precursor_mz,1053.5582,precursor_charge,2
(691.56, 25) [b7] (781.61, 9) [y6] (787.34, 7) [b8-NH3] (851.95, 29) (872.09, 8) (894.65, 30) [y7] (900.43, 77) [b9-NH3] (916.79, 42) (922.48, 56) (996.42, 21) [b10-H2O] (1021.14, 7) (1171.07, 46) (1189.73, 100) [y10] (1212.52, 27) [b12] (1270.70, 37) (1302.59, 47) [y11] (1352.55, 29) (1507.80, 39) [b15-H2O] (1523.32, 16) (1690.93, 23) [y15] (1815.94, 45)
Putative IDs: {"TANEAGM(+15.99)IIPVVITVYQDR": 0.90}
Modifications: oxidation on M7
Molecular formula: C92H152N24O30S
Calculated mass: 2105.0827 Da
Matched intensity: 56%
Bonds covered: 6 of 18
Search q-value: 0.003
Source protein: Large ribosomal subunit protein uL11 (rplK, A0A1F2PEE3)
Protein's organism: Acetobacterium wieringae
Neutral mass: 2105.102 Da
Order not fixed by the main ion series: T1-E4, A5-M7, P10-V12, T14-R19

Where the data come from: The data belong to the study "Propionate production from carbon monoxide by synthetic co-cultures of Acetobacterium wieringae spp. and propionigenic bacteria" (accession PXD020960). Species in the dataset: Acetobacterium wieringae and Anaerotignum neopropionicum DSM 3847. Sample details: strain: Acetobacterium wieringae strain JM + Anaerotignum neopropionicum DSM 3847; material: cell pellet; treatment: carbon monoxide with 20 mM acetate; medium: basal medium with 1 mM formate, 0.1 g/L yeast extract, 20 mM acetate, CO/N2/CO2 (50:30:20) headspace; time: day 15; extract: SDS lysate, in-gel trypsin digest; fraction: gel slice 4. The peptides come from proteins digested with trypsin. Instrument: LTQ Orbitrap (fragmentation by CID). The fragment scans are low resolution (about ±0.5 m/z).